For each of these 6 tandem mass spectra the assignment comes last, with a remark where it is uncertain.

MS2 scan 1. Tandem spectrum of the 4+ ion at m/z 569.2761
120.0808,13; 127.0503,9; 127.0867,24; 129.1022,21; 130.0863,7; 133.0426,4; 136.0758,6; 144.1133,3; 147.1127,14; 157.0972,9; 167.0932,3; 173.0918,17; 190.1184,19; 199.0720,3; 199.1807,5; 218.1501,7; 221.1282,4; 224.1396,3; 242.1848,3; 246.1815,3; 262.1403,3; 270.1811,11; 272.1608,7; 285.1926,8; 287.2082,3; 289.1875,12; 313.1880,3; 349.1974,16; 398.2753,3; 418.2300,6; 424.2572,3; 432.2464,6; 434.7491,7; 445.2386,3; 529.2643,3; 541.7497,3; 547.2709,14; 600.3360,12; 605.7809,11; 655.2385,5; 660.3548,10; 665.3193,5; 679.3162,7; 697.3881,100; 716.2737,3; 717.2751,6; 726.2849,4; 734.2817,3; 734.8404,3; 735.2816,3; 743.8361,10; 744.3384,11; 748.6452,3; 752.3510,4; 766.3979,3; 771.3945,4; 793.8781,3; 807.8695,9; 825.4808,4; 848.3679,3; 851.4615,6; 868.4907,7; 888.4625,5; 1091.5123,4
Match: [Carbamidomethyl]-SNHGSDASLRQFEQLEEAAK (low, 55%); else SNH[Carbamidomethyl]GSDASLRQFEQLEEAAK (very low, 15%)
The fragments leave the site open.
Fragment annotation (first sequence): 129.1022 -> y1-H2O; 547.2709 -> y5; 147.1127 -> y1; 120.0808 -> imm. F; 289.1875 -> y3; 744.3384 -> b13²⁺ M+1; 605.7809 -> b11²⁺; 743.8361 -> b13²⁺; 660.3548 -> y6; 807.8695 -> b14²⁺; 272.1608 -> y3-NH3; 130.0863 -> y1-NH3; 218.1501 -> y2; 679.3162 -> b12²⁺; 418.2300 -> y4; 655.2385 -> b6; 726.2849 -> b7; 771.3945 -> y7-NH3; 766.3979 -> y13-NH3²⁺; 541.7497 -> b10²⁺; 529.2643 -> y5-H2O

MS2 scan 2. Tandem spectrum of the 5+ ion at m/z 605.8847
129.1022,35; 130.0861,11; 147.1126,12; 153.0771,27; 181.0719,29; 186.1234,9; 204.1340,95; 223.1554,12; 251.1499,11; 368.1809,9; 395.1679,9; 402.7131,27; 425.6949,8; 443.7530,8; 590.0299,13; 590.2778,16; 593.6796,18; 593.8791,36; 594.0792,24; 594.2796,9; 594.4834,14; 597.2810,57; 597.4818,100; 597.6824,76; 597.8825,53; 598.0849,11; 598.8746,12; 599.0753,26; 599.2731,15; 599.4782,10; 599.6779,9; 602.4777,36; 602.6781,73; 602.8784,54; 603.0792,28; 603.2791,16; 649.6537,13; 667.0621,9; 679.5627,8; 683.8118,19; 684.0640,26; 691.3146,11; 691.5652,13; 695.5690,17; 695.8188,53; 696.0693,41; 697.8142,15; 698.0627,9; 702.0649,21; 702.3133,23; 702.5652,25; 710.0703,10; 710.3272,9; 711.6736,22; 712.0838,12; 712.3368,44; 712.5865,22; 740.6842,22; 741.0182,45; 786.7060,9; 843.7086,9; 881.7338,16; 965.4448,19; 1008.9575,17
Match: no reliable match

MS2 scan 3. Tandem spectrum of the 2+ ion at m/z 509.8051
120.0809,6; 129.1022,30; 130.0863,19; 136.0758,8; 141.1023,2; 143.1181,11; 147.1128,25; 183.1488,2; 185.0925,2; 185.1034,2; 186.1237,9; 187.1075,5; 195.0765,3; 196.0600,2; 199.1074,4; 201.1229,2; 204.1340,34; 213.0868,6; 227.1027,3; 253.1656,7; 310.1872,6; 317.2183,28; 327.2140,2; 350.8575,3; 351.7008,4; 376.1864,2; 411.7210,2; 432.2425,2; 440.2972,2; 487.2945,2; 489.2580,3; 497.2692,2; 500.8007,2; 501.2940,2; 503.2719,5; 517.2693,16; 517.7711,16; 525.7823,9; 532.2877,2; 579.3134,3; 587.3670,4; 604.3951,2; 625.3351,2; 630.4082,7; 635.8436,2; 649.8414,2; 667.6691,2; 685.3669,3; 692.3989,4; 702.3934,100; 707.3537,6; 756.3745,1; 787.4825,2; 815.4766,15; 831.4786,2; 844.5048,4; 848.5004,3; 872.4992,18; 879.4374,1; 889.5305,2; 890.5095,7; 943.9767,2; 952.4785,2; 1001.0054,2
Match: [Carbamidomethyl]-IRIFDLGK (fairly high, 85%)
From protein: Large ribosomal subunit protein uL16 (LOC113504531, A0A7E5WQP8) | Residues: 31-38 | Species: Trichoplusia ni
Fragment annotation: 702.3934 -> b5; 204.1340 -> y2; 129.1022 -> y1-H2O; 317.2183 -> y3; 147.1128 -> y1; 130.0863 -> y1-NH3; 872.4992 -> b7; 815.4766 -> b6; 143.1181 -> a1; 186.1237 -> y2-H2O; 120.0809 -> imm. F; 310.1872 -> b2-NH3; 187.1075 -> y2-NH3; 844.5048 -> a7; 692.3989 -> y6; 587.3670 -> b4; 351.7008 -> b5²⁺; 685.3669 -> b5-NH3; 579.3134 -> y5; 848.5004 -> y7; 327.2140 -> b2; 532.2877 -> RIFD internal; 501.2940 -> precursor-NH3²⁺; 831.4786 -> y7-NH3; 500.8007 -> precursor-H2O²⁺; 787.4825 -> a6; 432.2425 -> y4; 376.1864 -> IFD internal; 440.2972 -> b3

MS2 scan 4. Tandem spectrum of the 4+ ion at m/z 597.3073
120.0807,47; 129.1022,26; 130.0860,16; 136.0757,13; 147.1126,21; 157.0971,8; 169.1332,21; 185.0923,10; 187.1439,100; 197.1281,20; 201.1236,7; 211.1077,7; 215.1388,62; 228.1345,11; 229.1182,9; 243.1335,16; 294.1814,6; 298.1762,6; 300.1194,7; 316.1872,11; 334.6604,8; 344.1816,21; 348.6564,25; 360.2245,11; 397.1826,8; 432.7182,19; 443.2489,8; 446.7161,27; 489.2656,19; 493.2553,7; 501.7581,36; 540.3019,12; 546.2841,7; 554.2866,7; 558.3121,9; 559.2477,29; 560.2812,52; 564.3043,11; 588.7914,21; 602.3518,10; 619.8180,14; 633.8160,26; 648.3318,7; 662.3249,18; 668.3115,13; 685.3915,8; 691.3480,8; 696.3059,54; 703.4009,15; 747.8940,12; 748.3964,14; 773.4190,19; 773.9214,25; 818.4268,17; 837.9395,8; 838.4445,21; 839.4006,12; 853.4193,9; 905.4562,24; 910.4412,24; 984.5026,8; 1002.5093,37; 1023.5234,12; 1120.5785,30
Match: RGSEEHPVINFPLATH[Carbamidomethyl]FSYK (very low, 35%)
Fragment annotation: 696.3059 -> b6; 560.2812 -> b10²⁺; 120.0807 -> imm. F; 1120.5785 -> y9; 559.2477 -> b5; 446.7161 -> b8²⁺; 633.8160 -> b11²⁺; 129.1022 -> y1-H2O; 348.6564 -> b6²⁺; 910.4412 -> y7; 147.1126 -> y1; 130.0860 -> y1-NH3; 748.3964 -> y12²⁺ M+1; 668.3115 -> a6; 136.0757 -> imm. Y; 747.8940 -> y12²⁺; 1023.5234 -> y8; 839.4006 -> y6; 564.3043 -> y14³⁺; 691.3480 -> y11²⁺; 397.1826 -> b7²⁺

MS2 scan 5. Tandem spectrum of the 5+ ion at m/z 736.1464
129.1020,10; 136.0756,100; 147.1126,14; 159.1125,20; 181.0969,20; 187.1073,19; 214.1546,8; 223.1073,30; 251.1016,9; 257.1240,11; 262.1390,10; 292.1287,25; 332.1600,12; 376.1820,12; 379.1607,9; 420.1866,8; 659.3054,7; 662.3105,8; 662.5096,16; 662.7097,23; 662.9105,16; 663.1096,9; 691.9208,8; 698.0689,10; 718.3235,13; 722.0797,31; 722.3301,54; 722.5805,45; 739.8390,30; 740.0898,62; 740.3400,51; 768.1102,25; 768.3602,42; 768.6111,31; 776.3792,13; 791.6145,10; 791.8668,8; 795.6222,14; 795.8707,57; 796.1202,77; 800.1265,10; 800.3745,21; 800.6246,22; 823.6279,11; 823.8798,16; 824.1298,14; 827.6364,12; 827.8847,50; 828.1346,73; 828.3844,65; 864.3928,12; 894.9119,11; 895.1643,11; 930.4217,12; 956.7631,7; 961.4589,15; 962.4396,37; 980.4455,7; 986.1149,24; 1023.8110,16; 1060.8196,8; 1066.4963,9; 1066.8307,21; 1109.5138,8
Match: VSYQQIAPHMTRQFQSRC[Carbamidomethyl]PTC[Carbamidomethyl]HGQGETINDK isolated at M+2 (medium, 80%)
Fragment annotation: 136.0756 -> imm. Y; 962.4396 -> y24³⁺; 986.1149 -> b25³⁺; 1066.8307 -> y27³⁺ M+1; 159.1125 -> a2; 187.1073 -> b2; 1023.8110 -> y26³⁺; 961.4589 -> y9; 147.1126 -> y1; 776.3792 -> y7; 332.1600 -> b3-H2O; 376.1820 -> y3; 262.1390 -> y2; 129.1020 -> y1-H2O; 1066.4963 -> y27³⁺; 379.1607 -> SYQ internal; 420.1866 -> y11³⁺

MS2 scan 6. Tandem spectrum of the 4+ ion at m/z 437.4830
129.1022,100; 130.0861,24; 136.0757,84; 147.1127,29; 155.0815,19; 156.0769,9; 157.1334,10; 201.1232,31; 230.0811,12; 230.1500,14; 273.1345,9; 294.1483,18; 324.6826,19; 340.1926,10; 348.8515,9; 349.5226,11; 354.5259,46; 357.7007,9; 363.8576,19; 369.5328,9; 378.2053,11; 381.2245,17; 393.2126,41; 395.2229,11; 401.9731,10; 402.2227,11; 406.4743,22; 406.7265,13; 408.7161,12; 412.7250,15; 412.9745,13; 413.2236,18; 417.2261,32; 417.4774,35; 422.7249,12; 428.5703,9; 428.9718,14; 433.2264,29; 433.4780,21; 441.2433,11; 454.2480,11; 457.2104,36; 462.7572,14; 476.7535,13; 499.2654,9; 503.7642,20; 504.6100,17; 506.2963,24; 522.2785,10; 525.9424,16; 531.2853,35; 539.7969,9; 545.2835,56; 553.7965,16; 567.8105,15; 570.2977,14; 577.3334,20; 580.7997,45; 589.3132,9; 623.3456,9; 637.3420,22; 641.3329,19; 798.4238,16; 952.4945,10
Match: [Carbamyl]-KIDRHLYHALYM[Oxidation]K (medium, 75%)
Fragment annotation: 129.1022 -> y1-H2O; 136.0757 -> imm. Y; 545.2835 -> b8-NH3²⁺; 580.7997 -> b9-NH3²⁺; 393.2126 -> b9³⁺; 457.2104 -> y3; 147.1127 -> y1; 433.2264 -> precursor-NH3⁴⁺; 130.0861 -> y1-NH3; 506.2963 -> y4-CH4SO; 637.3420 -> b10-NH3²⁺; 433.4780 -> precursor-NH3⁴⁺ M+1; 577.3334 -> y5-CH4SO; 641.3329 -> y5; 294.1483 -> y2; 553.7965 -> b8²⁺; 525.9424 -> y12³⁺; 230.1500 -> y2-CH4SO; 570.2977 -> y4; 476.7535 -> b7-NH3²⁺; 395.2229 -> b6-NH3²⁺; 952.4945 -> b7-NH3; 522.2785 -> IDRH internal; 369.5328 -> b8³⁺; 589.3132 -> b9²⁺

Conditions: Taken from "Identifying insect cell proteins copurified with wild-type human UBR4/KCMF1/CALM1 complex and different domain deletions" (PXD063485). Organism of origin: Trichoplusia ni. Conditions of this sample: strain: High Five cells; material: purified recombinant human UBR4/KCMF1/CALM1 complex with copurified insect proteins; extract: HisTrap affinity and size-exclusion purification. Protease: trypsin. MS2 spectra: HCD, acquired on Orbitrap Exploris 480.